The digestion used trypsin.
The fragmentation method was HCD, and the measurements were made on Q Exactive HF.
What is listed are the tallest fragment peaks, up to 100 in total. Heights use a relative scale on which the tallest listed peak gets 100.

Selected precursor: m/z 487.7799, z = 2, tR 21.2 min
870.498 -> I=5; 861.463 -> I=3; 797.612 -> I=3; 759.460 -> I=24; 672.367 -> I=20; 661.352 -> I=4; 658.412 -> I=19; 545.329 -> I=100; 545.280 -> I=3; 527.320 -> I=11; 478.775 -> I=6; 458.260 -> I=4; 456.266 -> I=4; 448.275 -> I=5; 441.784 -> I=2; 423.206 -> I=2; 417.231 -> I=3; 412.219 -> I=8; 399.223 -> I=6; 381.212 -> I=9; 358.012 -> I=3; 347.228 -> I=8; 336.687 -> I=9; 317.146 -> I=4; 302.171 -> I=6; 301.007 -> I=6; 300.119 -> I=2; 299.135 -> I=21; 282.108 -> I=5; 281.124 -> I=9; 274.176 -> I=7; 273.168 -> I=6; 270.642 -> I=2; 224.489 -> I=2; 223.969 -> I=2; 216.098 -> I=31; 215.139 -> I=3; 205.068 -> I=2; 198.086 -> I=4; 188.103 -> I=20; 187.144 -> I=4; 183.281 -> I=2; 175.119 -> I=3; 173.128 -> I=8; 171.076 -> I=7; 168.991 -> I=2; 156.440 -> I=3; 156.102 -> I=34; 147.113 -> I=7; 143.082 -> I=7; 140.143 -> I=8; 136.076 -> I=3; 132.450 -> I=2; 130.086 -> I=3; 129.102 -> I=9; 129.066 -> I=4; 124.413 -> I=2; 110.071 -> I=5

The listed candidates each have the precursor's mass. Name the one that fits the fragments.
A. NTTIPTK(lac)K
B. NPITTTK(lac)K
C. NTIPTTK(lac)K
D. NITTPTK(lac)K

The answer is NTTIPTK(lac)K, option A. Matched b and y ion counts: 9 for A, 3 for B, 5 for C and 5 for D.

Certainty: good, 90%
What each peak is: y1 147.113 | y2 347.228 | y3 448.275 | y4 545.329 | y4(2+) 273.168 | y5 658.412 | y6 759.460 | b2 216.098 | b3 317.146 | y1-H2O 129.102 | y1-NH3 130.086 | y4-H2O 527.320 | b2-H2O 198.086 | b3-H2O 299.135 | b3-NH3 300.119 | b4-H2O 412.219 | a2 188.103 | parent-H2O(2+) 478.775 | int TI-CO 187.144 | int TI 215.139 | int TK(lac)-CO 274.176 | int TK(lac) 302.171 | int PTK(lac)-H2O 381.212 | int PTK(lac) 399.223